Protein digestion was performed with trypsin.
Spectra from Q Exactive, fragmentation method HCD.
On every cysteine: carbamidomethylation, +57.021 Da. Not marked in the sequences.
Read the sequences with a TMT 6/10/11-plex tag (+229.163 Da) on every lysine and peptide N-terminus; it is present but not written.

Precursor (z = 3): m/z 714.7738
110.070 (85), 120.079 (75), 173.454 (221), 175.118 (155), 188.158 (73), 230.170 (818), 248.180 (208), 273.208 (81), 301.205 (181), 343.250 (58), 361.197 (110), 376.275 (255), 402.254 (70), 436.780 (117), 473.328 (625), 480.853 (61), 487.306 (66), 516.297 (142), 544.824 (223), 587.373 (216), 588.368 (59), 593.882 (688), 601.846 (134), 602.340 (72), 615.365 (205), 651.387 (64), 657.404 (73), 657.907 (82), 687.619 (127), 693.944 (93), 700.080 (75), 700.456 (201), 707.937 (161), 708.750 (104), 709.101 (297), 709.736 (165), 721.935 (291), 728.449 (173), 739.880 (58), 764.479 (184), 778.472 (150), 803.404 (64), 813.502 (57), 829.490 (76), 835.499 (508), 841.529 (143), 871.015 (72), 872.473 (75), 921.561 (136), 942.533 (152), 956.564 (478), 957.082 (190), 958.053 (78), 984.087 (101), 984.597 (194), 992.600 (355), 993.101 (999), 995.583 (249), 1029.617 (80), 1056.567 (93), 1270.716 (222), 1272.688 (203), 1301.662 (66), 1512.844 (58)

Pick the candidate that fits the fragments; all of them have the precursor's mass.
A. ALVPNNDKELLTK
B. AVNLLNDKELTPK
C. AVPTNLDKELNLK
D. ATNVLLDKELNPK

Answer: D

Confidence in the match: 0.99
Ions assigned: 230.170 cleaved tag | 273.208 a1+ | 301.205 b1+ | 376.275 y1+ | 402.254 b2+ | 473.328 y2+ | 487.306 internal KE | 516.297 b3+ | 587.373 y3+ | 593.882 y6++ | 615.365 b4+ | 651.387 y7++ | 657.404 b8++ | 657.907 b8++ M+1 | 700.456 y4+ | 707.937 y8++ | 709.101 p-NH3+++ | 721.935 b9++ | 728.449 b5+ | 764.479 y9++ | 778.472 b10++ | 829.490 y5+ | 835.499 b11++ | 841.529 b6+ | 921.561 y12++ | 956.564 b7+